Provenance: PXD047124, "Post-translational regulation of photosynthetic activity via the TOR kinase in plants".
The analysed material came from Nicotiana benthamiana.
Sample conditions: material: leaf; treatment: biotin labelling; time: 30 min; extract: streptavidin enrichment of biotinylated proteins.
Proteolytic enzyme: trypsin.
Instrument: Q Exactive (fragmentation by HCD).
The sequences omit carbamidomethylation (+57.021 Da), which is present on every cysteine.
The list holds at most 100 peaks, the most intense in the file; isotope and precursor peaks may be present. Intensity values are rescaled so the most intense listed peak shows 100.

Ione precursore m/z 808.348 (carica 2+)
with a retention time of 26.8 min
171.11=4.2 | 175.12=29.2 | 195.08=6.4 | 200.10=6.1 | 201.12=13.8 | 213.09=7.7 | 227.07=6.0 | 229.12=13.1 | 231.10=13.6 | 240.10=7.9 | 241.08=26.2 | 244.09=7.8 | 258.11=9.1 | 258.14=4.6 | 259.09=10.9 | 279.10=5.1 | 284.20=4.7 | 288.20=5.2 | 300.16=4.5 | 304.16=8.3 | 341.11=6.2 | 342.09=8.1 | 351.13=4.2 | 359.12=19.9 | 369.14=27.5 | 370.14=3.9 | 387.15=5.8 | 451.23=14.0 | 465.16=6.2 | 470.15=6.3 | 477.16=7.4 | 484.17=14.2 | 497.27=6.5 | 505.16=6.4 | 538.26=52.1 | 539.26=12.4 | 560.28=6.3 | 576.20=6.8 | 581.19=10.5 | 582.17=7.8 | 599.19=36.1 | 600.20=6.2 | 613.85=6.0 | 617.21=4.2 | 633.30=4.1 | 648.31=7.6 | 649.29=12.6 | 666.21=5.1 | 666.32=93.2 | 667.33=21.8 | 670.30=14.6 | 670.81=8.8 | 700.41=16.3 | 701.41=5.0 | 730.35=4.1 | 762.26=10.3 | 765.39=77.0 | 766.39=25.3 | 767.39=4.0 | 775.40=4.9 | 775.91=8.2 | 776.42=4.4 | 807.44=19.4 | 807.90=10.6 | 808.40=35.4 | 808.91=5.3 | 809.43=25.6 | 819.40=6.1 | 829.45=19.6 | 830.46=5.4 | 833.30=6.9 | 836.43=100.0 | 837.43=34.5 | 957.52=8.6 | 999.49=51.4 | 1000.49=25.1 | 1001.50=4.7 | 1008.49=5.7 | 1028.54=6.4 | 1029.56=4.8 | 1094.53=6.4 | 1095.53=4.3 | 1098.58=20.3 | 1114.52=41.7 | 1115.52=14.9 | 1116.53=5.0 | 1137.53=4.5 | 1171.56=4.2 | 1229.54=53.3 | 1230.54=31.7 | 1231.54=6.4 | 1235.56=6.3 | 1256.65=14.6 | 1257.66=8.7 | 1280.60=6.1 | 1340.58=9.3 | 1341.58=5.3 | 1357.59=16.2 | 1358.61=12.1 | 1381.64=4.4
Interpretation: EEQDDYAVQSFER (confidence 99%)
Calculated monoisotopic mass: 1614.6798 Da
Peak identities: internal AV 171.11 | y1 175.12 | a2 231.10 | internal EQ-18 240.10 | b2-18 241.08 | internal QD 244.09 | internal EQ 258.11 | b2 259.09 | internal DY 279.10 | y2 304.16 | internal QDD 359.12 | b3-18 369.14 | b3-18 13C 370.14 | b3 387.15 | y3 451.23 | internal DDYA 465.16 | b4-18 484.17 | y4 538.26 | y4 13C 539.26 | b5-18 599.19 | b5-18 13C 600.20 | b5 617.21 | y5-18 648.31 | y5-17 649.29 | y5 666.32 | y5 13C 667.33 | y11-18(2+) 670.30 | b6-18 762.26 | y6 765.39 | y6 13C 766.39 | y6 13C2 767.39 | y7-17 819.40 | b7-18 833.30 | y7 836.43 | y7 13C 837.43 | y8 999.49 | y8 13C 1000.49 | y8 13C2 1001.50 | y9 1114.52 | y9 13C 1115.52 | y10 1229.54 | y10 13C 1230.54 | y10 13C2 1231.54 | y11-17 1340.58 | y11-17 13C 1341.58 | y11 1357.59 | y11 13C 1358.61